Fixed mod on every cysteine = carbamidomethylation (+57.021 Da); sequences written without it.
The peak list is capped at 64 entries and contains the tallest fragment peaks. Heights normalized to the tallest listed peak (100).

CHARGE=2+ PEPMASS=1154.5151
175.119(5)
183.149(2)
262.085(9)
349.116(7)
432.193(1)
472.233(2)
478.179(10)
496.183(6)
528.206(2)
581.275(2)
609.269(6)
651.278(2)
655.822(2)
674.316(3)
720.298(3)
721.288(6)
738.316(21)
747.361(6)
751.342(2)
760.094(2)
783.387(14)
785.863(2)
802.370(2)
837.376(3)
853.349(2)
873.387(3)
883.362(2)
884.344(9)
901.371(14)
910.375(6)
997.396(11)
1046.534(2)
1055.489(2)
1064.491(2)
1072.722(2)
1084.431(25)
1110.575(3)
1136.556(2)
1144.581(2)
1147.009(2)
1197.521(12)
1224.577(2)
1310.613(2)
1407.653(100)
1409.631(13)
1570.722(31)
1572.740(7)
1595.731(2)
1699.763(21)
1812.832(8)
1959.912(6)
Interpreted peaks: 175.119 = y1 | 262.085 = b2 | 349.116 = b3 | 478.179 = b4-H2O | 496.183 = b4 | 581.275 = a5 | 609.269 = b5 | 651.278 = y6 | 674.316 = b6-CH4SO | 720.298 = b6-H2O | 721.288 = b6-NH3 | 738.316 = b6 | 785.863 = y15++ | 837.376 = b7-CH4SO | 853.349 = y8 | 883.362 = b7-H2O | 884.344 = b7-NH3 | 901.371 = b7 | 910.375 = y9 | 997.396 = y10 | 1084.431 = y11 | 1197.521 = y12 | 1224.577 = b10 | 1310.613 = y13 | 1407.653 = y14 | 1570.722 = b14 | 1699.763 = y16 | 1812.832 = y17 | 1959.912 = y18
Best match: M[Oxidation]NSFLEYPILSSGDSGTCSAR (prob. 99%)
Chemical formula: C96H150N26O36S2 | Calculated mass: 2307.0147 Da | Mass error: +0.4 ppm | Matched intensity: 82% | Protein match: Homeobox protein Hox-A1 (HOXA1, P49639) | Neutral mass: 2307.016 Da | Order taken from the database: M1-N2, G16-A20

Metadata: The biological material was derived from Homo sapiens. Sample conditions: strain: U2OS; treatment: hydroxyurea; time: 2 h; extract: His10-SUMO-2 conjugate purification (denaturing). Protease: trypsin. Fragmentation method: HCD.